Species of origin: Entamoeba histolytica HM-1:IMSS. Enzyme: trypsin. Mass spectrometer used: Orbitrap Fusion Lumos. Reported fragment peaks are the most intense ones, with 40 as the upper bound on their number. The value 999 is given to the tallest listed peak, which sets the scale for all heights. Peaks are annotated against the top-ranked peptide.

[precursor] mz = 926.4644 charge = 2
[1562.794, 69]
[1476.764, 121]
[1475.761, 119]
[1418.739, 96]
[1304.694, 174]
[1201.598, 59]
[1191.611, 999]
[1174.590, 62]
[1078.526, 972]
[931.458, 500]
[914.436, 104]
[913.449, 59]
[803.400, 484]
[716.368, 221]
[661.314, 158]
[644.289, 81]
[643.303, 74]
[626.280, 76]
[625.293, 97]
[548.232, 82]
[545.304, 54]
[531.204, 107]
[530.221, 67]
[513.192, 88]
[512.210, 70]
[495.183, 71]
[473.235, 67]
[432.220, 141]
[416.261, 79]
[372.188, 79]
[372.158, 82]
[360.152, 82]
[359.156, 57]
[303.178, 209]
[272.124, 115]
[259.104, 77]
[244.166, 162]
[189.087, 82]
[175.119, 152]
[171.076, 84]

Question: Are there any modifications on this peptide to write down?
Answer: No.

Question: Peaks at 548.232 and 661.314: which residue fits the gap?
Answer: gap=113.082; residue=leucine or isoleucine (L/I); residue mass=113.084

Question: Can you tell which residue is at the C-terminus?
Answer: Arginine, R.

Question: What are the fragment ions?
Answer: b2-H2O = 171.076 | y1 = 175.119 | b2 = 189.087 | int(SGN) = 259.104 | b3-H2O = 272.124 | y2 = 303.178 | b4-H2O = 359.156 | int(TSGN) = 360.152 | int(SGNI) = 372.188 | y3 = 432.220 | b6-H2O = 530.221 | b6-NH3 = 531.204 | y4 = 545.304 | b6 = 548.232 | b7-H2O = 643.303 | b7-NH3 = 644.289 | b7 = 661.314 | y6 = 716.368 | y7 = 803.400 | y8-H2O = 913.449 | y8-NH3 = 914.436 | y8 = 931.458 | y9 = 1078.526 | y10-NH3 = 1174.590 | y10 = 1191.611 | y11 = 1304.694 | y12 = 1418.739 | y13 = 1475.761 | y13 M+1 = 1476.764 | y14 = 1562.794

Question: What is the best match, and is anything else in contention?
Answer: STTSGNILFQSGNIEQR, 99%

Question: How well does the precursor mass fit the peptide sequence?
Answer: Theoretical m/z 926.4634; mass error +1.1 ppm.